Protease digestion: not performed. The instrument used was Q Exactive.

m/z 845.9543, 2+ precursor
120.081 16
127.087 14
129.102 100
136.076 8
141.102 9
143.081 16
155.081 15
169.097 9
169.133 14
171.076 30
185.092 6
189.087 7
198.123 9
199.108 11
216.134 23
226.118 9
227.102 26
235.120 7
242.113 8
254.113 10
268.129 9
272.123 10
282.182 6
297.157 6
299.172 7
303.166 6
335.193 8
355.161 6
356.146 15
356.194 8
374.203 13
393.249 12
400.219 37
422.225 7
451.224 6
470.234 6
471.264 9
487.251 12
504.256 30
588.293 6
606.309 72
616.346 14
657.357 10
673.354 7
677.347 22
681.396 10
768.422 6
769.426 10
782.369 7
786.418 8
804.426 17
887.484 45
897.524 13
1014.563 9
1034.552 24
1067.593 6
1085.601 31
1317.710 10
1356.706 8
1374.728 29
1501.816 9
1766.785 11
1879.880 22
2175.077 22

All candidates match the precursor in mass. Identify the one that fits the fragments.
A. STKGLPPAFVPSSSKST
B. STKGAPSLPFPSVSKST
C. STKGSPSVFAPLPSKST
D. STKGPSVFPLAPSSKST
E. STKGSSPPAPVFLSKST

STKGPSVFPLAPSSKST, candidate D.

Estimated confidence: firm, 99%
Fragment annotation: imm F (120.081), int. GP-CO (127.087), int. AP-CO (141.102), int. GP (155.081), int. AP (169.097), b2-H2O (171.076), int. PS (185.092), b2 (189.087), int. SK-H2O (198.123), int. SK (216.134), int. GPS (242.113), int. PSS-H2O (254.113), int. PSS (272.123), int. PLA (282.182), b3-H2O (299.172), int. SSK (303.166), y3 (335.193), b4-H2O (356.194), b4 (374.203), int. PSSK (400.219), y4 (422.225), int. PSSKS (487.251), y6-H2O (588.293), y6 (606.309), b7 (657.357), y7 (677.347), b16 2+ (786.418), b8 (804.426), y9 (887.484), b10 (1014.563), y10 (1034.552), b11-H2O (1067.593), b11 (1085.601), y13 (1317.710), b14 (1356.706), y14 (1374.728)